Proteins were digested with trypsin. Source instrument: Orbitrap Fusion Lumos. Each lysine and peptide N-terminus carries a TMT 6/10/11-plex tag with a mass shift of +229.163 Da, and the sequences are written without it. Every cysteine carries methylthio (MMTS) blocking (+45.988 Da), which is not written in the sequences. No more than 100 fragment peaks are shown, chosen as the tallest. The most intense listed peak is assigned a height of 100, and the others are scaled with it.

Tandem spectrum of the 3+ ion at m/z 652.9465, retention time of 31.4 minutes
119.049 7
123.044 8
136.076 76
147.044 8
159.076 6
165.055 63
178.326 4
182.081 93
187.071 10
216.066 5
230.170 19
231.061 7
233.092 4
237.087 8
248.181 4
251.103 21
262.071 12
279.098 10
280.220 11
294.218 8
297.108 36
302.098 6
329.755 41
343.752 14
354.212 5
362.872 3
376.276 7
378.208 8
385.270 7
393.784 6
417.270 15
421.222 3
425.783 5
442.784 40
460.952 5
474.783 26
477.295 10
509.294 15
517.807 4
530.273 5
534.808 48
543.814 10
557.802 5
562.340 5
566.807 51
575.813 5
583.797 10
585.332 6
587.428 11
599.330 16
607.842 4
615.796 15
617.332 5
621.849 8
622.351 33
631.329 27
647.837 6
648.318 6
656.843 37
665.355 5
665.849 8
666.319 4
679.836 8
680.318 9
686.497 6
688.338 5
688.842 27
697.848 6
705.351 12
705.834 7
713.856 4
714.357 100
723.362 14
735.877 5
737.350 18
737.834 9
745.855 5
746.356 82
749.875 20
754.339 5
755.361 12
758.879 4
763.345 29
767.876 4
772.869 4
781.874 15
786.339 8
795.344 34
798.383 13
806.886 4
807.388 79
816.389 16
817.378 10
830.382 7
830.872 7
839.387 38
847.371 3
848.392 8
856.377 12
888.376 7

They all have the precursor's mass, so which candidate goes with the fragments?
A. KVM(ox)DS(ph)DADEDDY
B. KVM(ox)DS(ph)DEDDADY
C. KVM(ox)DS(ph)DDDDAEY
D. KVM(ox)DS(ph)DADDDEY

B fits best. Ion types: b and y; matched: 11 for A, 13 for B, 9 for C and 9 for D.

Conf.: near certain
Peak annotations:
* 182.081 = y1
* 297.108 = y2
* 587.428 = b1
* 294.218 = b1 2+
* 686.497 = b2
* 343.752 = b2 2+
* 417.270 = b3 2+
* 474.783 = b4 2+
* 615.796 = b6 2+
* 680.318 = b7 2+
* 737.834 = b8 2+
* 795.344 = b9 2+
* 888.376 = b11 2+
* 279.098 = y2-H2O
* 509.294 = b5-H3PO4 2+
* 566.807 = b6-H3PO4 2+
* 631.329 = b7-H3PO4 2+
* 688.842 = b8-H3PO4 2+
* 746.356 = b9-H3PO4 2+
* 786.339 = b9-H2O 2+
* 781.874 = b10-H3PO4 2+
* 839.387 = b11-H3PO4 2+
* 302.098 = int DDA
* 136.076 = immonium Y
* 230.170 = tag ion